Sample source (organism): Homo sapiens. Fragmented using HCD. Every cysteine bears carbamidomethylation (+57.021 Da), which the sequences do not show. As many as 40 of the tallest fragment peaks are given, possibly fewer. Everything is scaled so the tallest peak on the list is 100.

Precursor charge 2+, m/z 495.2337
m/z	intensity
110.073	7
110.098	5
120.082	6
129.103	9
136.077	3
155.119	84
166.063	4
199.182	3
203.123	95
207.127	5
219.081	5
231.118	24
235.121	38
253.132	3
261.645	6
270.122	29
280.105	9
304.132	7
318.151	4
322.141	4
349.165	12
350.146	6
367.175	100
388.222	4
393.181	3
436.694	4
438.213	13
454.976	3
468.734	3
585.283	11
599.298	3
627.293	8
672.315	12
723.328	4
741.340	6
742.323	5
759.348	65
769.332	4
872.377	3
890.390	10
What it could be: {"VMSSFAPHN": "99%"}
Mods: none; Calculated monoisotopic mass: 988.4437 Da; Precursor mass error: +9.3 ppm; Protein: Transcription factor SOX-5 (SOX5, P35711); Protein positions: 97-105; Organism: Homo sapiens; Neutral mass: 988.453 Da; Order taken from the database: H8-N9
Annotation:
y2	270.122
y3	367.175
y4	438.213
y5	585.283
y6	672.315
y7	759.348
y8	890.390
b2	231.118
b3	318.151
y3-H2O	349.165
y3-NH3	350.146
y7-H2O	741.340
y7-NH3	742.323
y8-H2O	872.377
y8-H2O++	436.694
a2	203.123
PH-CO internal	207.127
MS internal	219.081
PH internal	235.121
SSF-H2O internal	304.132
SSF internal	322.141
SSFA internal	393.181
Imm-H	110.073
Imm-F	120.082